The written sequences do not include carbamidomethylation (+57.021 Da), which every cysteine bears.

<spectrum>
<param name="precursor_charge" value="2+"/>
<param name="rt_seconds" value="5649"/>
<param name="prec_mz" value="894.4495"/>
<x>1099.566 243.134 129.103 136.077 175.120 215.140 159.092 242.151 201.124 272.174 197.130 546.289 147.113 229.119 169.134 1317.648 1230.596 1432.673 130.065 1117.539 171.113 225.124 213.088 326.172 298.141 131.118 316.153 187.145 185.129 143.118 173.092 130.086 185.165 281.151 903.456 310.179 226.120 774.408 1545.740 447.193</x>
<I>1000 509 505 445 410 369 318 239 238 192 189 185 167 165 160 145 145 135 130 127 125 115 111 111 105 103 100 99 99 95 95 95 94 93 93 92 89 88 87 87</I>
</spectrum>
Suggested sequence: IEIDSMPVELDEIER, 90%
Mods: none; Monoisotopic mass: 1786.8659 Da; Backbone bonds with an ion: 9 of 14; Order not shown by the fragments: I1-E2, P7-V8, L10-D11, E12-E14
Fragment assignments:
1099.566 → y9
243.134 → b2
175.120 → y1
215.140 → a2
201.124 → int ID-CO
197.130 → int PV
546.289 → y4
229.119 → int ID
169.134 → int PV-CO
1317.648 → y11
1230.596 → y10
1432.673 → y12
225.124 → b2-H2O
326.172 → int PVE
298.141 → int IDS-H2O
316.153 → int IDS
903.456 → y7
774.408 → y6
1545.740 → y13
447.193 → int IDSM

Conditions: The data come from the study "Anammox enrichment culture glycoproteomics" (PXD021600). Species in the dataset: Candidatus Kuenenia stuttgartensis and Candidatus Brocadia sapporoensis. Sample conditions: material: enrichment culture biomass. Enzymatic digestion was performed using trypsin. How were the spectra acquired? On Q Exactive, using HCD.